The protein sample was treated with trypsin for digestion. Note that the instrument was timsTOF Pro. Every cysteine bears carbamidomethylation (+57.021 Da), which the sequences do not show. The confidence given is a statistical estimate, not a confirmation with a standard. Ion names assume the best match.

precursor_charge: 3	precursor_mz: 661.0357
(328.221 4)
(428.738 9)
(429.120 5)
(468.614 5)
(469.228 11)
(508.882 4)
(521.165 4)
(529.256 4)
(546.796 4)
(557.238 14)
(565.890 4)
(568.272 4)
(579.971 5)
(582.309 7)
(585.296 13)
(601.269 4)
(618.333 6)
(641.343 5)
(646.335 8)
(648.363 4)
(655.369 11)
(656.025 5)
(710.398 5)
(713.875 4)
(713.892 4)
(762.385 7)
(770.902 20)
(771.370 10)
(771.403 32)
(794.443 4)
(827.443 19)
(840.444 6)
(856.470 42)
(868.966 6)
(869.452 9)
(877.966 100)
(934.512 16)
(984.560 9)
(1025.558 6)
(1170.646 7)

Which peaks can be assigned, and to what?
646.335 [y5]; 856.470 [y7 +PI]; 428.738 [y7^2]; 984.560 [y8 +K]; 1170.646 [y9 +W]; 713.892 [y11^2 +QQ]; 770.902 [y12^2 +N]; 827.443 [y13^2 +I]; 877.966 [y14^2 +T]; 934.512 [y15^2 +I]; 328.221 [b3 +LIT]; 641.343 [y10-NH3^2]; 762.385 [y12-NH3^2]; 868.966 [y14-H2O^2]; 869.452 [y14-NH3^2]; 794.443 [b7-NH3]; 655.369 [p-NH3^3]; 469.228 [int PIEE]; 582.309 [int PIEEL]; 771.403 [y12^2 iso1]

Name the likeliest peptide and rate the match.
LITINQQWKPIEELQK
Estimated confidence: high

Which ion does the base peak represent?
What appears at m/z 877.966 is y14^2, namely the last 14 residues (TINQQWKPIEELQK), charge 2+.

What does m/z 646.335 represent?
The peak at m/z 646.335 is y5: the last 5 residues (EELQK), charge 1+.

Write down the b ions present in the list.
b3.